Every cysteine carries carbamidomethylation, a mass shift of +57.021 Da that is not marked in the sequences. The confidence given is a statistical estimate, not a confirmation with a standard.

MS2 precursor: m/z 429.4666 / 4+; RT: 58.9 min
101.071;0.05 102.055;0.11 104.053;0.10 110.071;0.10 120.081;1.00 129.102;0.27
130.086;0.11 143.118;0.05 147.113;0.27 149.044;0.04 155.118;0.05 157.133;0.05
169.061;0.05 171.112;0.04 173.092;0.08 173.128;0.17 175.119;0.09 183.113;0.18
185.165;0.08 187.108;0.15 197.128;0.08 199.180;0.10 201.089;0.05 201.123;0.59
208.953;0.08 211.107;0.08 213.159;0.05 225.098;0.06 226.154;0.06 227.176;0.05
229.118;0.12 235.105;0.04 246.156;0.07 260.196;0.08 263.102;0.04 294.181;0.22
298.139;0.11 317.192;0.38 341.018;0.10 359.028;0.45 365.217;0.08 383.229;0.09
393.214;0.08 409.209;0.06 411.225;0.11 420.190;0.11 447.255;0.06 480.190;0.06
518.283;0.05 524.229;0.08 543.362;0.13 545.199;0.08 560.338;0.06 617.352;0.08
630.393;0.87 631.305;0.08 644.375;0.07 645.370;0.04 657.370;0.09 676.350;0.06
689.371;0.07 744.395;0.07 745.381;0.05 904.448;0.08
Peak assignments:
m/z 147.113: y(1) +K
m/z 260.196: y(2) +L
m/z 518.283: y(4) +EE
m/z 676.350: y(6) +SA
m/z 904.448: y(8) +PM
m/z 263.102: b(2) +FD
m/z 129.102: y(1)-H2O
m/z 130.086: y(1)-NH3
m/z 235.105: a(2)
m/z 102.055: Imm-E
m/z 104.053: Imm-M
m/z 110.071: Imm-H
m/z 120.081: Imm-F
Sequence: FDVSHPKPMSAEELK (90%)
Chemical formula: C76H119N19O24S
Calculated monoisotopic mass: 1713.8396 Da
Precursor mass error: -1.3 ppm
Order not fixed by the main ion series: F1-D2, V3-K7, P8-M9, S10-A11

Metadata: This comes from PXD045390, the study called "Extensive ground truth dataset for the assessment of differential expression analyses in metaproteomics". Proteolytic enzyme: trypsin. Fragmentation: HCD; instrument: Orbitrap Exploris 480.